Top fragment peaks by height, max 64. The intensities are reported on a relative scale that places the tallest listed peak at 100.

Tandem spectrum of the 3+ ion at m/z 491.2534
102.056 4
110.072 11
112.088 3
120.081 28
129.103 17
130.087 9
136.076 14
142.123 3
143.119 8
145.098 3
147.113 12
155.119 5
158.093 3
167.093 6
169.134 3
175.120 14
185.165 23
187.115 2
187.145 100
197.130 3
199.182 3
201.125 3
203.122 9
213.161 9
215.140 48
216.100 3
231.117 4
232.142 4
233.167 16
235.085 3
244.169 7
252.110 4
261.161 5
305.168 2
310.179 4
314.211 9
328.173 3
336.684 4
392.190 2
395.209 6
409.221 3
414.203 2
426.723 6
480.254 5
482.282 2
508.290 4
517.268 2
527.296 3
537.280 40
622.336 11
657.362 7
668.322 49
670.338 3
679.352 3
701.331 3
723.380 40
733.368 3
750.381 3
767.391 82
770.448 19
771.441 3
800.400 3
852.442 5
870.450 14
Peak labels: 147.11 = y1 +K, 310.18 = y2 +Y, 679.35 = y10²⁺, 252.11 = b2 +NH, 336.68 = b5²⁺ +LLH(cam), 517.27 = b8²⁺ +VFD, 129.10 = y1-H2O, 130.09 = y1-NH3, 235.09 = b2-NH3, 328.17 = b5-NH3²⁺, 102.06 = E immonium, 110.07 = H immonium, 120.08 = F immonium, 136.08 = Y immonium
Top candidate: NHLLH(cam)VFDEYK
Conf.: possible, 40%
Observed mass: 1470.738 Da

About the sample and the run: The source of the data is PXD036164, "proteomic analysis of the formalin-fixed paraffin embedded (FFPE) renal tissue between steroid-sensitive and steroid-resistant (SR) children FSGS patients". Sample from Homo sapiens. Experimental condition: material: kidney biopsy, formalin-fixed paraffin-embedded; clinical group: focal segmental glomerulosclerosis (children). The proteins were cleaved with trypsin. Spectra from Q Exactive HF, fragmentation method HCD.